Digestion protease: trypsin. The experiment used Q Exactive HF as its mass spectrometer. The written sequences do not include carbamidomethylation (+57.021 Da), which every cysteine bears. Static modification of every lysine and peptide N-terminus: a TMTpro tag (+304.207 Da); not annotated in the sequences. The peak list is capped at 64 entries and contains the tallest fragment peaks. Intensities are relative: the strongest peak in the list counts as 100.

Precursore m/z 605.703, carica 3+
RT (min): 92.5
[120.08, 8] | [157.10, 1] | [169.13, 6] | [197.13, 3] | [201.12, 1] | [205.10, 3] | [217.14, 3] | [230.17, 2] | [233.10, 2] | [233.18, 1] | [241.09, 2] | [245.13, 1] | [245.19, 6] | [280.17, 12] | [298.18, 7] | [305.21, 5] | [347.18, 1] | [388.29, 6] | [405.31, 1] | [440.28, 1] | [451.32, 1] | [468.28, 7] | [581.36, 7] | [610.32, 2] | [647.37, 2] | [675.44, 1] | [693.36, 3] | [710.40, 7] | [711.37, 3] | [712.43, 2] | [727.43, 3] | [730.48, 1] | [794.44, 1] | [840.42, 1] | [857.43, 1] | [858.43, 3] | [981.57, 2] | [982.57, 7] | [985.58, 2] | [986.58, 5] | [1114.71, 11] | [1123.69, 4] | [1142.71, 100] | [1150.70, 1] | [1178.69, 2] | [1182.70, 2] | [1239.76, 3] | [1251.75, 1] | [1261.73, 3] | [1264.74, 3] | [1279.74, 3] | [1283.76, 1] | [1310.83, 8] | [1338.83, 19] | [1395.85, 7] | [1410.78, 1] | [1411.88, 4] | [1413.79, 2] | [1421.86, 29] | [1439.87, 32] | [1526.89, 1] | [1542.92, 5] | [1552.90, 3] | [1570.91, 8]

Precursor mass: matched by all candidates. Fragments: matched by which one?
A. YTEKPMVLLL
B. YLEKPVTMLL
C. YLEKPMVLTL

Answer: B

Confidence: high
Assigned peaks:
mz,ion
169.13,internal-PV-CO
197.13,internal-PV
201.12,internal-VT
205.10,internal-TM-CO
217.14,internal-ML-CO
233.10,internal-TM
245.13,internal-ML
245.19,y2
280.17,internal-PVT-H2O
298.18,internal-PVT
305.21,tag ion
440.28,a1
468.28,b1
581.36,b2
675.44,internal-LEK
710.40,b3
730.48,internal-KPVT
1114.71,a4
1142.71,b4
1239.76,b5
1310.83,a6
1338.83,b6
1411.88,a7
1421.86,b7-H2O
1439.87,b7
1542.92,a8
1552.90,b8-H2O
1570.91,b8